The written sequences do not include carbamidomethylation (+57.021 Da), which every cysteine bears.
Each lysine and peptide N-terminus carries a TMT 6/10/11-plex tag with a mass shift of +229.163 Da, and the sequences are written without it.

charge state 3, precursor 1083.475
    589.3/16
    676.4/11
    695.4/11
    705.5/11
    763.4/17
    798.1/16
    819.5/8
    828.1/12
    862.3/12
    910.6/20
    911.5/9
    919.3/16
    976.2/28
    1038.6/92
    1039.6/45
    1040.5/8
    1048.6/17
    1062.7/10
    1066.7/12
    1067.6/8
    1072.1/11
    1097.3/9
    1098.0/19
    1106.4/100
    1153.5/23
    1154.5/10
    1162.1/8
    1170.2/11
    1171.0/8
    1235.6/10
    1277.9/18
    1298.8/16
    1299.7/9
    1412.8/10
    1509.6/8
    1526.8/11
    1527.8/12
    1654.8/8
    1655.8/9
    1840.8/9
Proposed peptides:
  QSSYSQQPYNNQGQQQNM(ox)ESSGS(fo)QGGR	more likely than not, 65%
  QSSYSQQPYNNQGQQQNM(ox)ESS(fo)GSQGGR	less likely, 10%
  something else	less likely, 25%
Neutral mass: 3247.403 Da
Annotated peaks (best match):
* 589.3 = y6+
* 676.4 = y7+
* 695.4 = b4+
* 705.5 = y13++
* 763.4 = y8+
* 798.1 = y15++
* 828.1 = b12++
* 862.3 = y16++
* 910.6 = b6+
* 911.5 = b6+ isotope
* 919.3 = y17++
* 976.2 = y18++
* 1038.6 = b7+
* 1039.6 = b7+ isotope
* 1048.6 = b16++ or y19-H2O++
* 1106.4 = y20++
* 1153.5 = y11+
* 1154.5 = y11+ isotope
* 1170.2 = y21++ or b18-H2O++
* 1298.8 = b9+
* 1299.7 = b9+ isotope
* 1412.8 = b10+
* 1509.6 = b25++
* 1526.8 = b11+
* 1527.8 = b11+ isotope
* 1654.8 = b12+
* 1655.8 = b12+ isotope

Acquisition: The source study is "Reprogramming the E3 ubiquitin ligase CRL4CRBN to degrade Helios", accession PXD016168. Material from Homo sapiens was analysed. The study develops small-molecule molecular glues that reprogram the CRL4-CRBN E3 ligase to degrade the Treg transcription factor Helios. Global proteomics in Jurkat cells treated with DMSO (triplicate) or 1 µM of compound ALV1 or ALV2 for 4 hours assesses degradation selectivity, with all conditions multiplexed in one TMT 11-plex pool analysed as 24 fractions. Recorded for this sample: run type: fraction series; strain: Jurkat; material: cells; health: T-cell acute lymphoblastic leukemia cell line; time: 4 hours; tmt channels: vehicle (DMSO) x3, ALV1 1 µM, ALV2 1 µM; fraction: 12. The protease used was trypsin. Instrument: Orbitrap Fusion Lumos; fragmentation: CID. MS2 resolution: low (0.5 m/z tolerance).